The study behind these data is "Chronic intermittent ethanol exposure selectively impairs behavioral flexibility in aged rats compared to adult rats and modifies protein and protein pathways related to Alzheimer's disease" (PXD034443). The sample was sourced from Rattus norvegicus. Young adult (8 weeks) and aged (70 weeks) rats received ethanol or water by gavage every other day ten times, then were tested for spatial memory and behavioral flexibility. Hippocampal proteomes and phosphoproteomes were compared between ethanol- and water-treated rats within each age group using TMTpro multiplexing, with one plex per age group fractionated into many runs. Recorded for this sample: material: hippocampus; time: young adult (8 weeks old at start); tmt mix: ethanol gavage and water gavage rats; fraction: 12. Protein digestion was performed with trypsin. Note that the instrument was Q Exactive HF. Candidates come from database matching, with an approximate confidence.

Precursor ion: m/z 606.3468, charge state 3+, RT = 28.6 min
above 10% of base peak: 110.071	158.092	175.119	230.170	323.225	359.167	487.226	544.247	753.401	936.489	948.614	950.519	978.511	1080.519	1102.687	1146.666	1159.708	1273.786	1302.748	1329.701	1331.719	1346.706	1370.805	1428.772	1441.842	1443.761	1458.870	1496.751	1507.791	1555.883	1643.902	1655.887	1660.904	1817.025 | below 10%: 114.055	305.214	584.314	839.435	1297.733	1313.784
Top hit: unidentified
Measured neutral mass: 1816.019 Da